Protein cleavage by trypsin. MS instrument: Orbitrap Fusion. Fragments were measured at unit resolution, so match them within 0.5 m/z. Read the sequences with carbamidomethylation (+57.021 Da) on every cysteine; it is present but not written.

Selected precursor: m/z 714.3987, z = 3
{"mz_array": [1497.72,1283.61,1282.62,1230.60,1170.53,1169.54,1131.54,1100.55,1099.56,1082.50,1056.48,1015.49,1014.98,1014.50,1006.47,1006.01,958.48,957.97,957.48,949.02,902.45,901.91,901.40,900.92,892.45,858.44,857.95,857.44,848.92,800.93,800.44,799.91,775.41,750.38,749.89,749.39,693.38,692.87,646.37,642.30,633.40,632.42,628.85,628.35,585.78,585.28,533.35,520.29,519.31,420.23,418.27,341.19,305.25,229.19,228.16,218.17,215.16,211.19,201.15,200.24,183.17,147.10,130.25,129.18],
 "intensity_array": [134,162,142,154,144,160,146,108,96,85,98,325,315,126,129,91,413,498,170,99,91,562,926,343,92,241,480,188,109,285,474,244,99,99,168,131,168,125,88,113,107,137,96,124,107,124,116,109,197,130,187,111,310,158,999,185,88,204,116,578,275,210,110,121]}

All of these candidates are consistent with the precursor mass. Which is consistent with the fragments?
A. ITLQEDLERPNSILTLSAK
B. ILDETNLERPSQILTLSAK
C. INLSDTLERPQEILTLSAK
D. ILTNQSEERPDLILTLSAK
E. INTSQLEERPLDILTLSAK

INLSDTLERPQEILTLSAK, option C. The matched b and y ions number 9 for A, 10 for B, 18 for C, 12 for D and 11 for E.

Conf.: high
Peak labels:
  129.18 y1-H2O
  147.10 y1
  200.24 a2 or y2-H2O
  211.19 b2-NH3
  218.17 y2
  228.16 b2
  305.25 y3
  341.19 b3
  418.27 y4
  519.31 y5
  628.35 y11 2+
  632.42 y6
  693.38 y12 2+
  749.89 y13 2+
  800.44 y14 2+
  857.95 y15 2+
  858.44 a8
  901.40 y16 2+
  957.97 y17 2+
  1014.98 y18 2+
  1099.56 y10
  1497.72 y13